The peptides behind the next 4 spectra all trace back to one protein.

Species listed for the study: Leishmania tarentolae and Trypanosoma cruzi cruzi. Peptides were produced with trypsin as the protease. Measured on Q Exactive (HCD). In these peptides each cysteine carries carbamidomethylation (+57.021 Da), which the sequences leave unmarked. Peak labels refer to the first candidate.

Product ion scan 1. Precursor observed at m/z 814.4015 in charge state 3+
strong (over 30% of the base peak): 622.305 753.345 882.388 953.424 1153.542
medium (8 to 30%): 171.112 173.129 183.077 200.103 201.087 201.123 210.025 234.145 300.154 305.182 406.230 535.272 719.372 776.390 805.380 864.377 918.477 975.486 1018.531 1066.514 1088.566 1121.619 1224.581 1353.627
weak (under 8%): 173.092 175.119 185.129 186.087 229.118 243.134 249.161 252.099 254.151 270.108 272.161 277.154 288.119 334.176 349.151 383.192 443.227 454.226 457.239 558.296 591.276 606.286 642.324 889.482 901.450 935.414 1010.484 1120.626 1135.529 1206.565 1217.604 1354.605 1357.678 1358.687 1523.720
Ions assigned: y2 +SK at 234.145, y3 +A at 305.182, y4 +T at 406.230, y5 +E at 535.272, y6 +S at 622.305, y7 +M at 753.345, y8 +E at 882.388, y9 +A at 953.424, y10 +L at 1066.514, y11 +S at 1153.542, y12 +A at 1224.581, y13 +E at 1353.627, y15 +GL at 1523.720, b2 +AQ at 200.103, b4 +KE at 457.239, b6 +GQ at 642.324, b7 +Y at 805.380, b8 +L at 918.477, b9 +G at 975.486, b10 +L at 1088.566, b11 +E at 1217.604, y8-H2O at 864.377, y9-H2O at 935.414, y11-H2O at 1135.529, y12-H2O at 1206.565, b2-NH3 at 183.077, b8-NH3 at 901.450, b13-H2O at 1357.678, int LG at 171.112, int TA at 173.092, int SL-CO at 173.129, int LA at 185.129, int GQ at 186.087, int EA at 201.087, int SL at 201.123, int LE at 243.134, int YL-CO at 249.161, int ASL-H2O at 254.151, int EAS-H2O at 270.108, int ASL at 272.161, int YL at 277.154, int EAS at 288.119, int GLE at 300.154, int YLG at 334.176, int GQY at 349.151, int QKEG at 443.227, b13-H2O M+1 at 1358.687
Peptide matches:
  AQKEGQYLGLEASLAEMSETASK 0.99

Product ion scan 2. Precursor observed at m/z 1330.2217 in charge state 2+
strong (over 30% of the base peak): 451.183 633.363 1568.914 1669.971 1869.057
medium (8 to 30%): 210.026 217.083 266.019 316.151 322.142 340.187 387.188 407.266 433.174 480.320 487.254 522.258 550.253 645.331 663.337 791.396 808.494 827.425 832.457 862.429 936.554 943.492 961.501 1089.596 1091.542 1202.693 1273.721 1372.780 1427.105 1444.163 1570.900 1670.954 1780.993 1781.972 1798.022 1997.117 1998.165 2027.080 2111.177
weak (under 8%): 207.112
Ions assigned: y3 +LFK at 407.266, y5 +PE at 633.363, y7 +AQ at 832.457, y8 +E at 961.501, y9 +K at 1089.596, y10 +L at 1202.693, y11 +A at 1273.721, y12 +V at 1372.780, y14 +PV at 1568.914, y15 +T at 1669.971, y16 +Q at 1798.022, y17 +A at 1869.057, y18 +Q at 1997.117, b3 +YAS at 322.142, b4 +E at 451.183, b5 +V at 550.253, b6 +L at 663.337, b7 +Q at 791.396, b8 +A at 862.429, b10 +QT at 1091.542, b19 at 2027.080, y8-H2O at 943.492, y16-NH3 at 1780.993, b4-H2O at 433.174, b6-H2O at 645.331, a2 at 207.112, a5 at 522.258, int SE at 217.083, int SEV at 316.151, int PEL at 340.187, int ASEV at 387.188, int PVVAL at 480.320, int PELF at 487.254
Peptide matches:
  YASEVLQAQTPVVALKEAQPELFK 0.99

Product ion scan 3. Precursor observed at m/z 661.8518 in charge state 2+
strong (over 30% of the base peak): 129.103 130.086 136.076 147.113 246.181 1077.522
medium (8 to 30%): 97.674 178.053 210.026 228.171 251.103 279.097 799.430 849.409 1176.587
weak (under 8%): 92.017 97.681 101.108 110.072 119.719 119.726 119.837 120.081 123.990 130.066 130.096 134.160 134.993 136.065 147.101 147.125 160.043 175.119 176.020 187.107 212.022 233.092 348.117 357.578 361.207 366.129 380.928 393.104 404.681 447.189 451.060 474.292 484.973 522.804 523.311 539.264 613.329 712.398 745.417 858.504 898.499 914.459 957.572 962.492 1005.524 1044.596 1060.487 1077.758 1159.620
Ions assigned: y1 +K at 147.113, y2 +V at 246.181, y3 +D at 361.207, y4 +I at 474.292, y6 +RD at 745.417, y7 +I at 858.504, y8 +V at 957.572, y9 +S at 1044.596, y9²⁺ at 522.804, y10 +D at 1159.620, b2 +YD at 279.097, b3 +S at 366.129, b7 at 849.409, b8 +I at 962.492, b9 +D at 1077.522, b9²⁺ at 539.264, b10 +V at 1176.587, y1-H2O at 129.103, y1-NH3 at 130.086, y2-H2O at 228.171, b3-H2O at 348.117, b4-H2O at 447.189, b9-NH3 at 1060.487, a2 at 251.103, int SV at 187.107, imm. K at 101.108, imm. Y at 136.076
Peptide matches:
  YDSVIRDIDVK 0.99

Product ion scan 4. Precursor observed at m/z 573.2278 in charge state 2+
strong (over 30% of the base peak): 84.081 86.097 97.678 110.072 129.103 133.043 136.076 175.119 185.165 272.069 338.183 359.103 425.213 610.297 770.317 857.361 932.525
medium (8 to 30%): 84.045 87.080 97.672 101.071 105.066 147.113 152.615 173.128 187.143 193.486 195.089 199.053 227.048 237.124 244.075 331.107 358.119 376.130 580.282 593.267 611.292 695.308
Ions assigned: y1 +R at 175.119, y2 +Y at 338.183, y3 +S at 425.213, y5 +GQ at 610.297, y6 +C at 770.317, y7 +S at 857.361, b3 +CQS at 376.130, y5-NH3 at 593.267, b2-NH3 at 272.069, b3-H2O at 358.119, b3-NH3 at 359.103, a1 at 133.043, imm. Q-NH3 at 84.045, imm. Q at 101.071, imm. Y at 136.076
Peptide matches:
  CQSCGQSYR 0.99

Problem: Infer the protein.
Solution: Treble clef zinc finger domain-containing protein (LtaPh_1803400, A0A640KEX0, Leishmania tarentolae).

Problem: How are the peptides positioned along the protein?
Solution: YDSVIRDIDVK (63-73), YASEVLQAQTPVVALKEAQPELFK (126-149), CQSCGQSYR (175-183), AQKEGQYLGLEASLAEMSETASK (227-249).

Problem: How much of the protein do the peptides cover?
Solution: The peptides include 67 of the 259 residues of the protein (26%).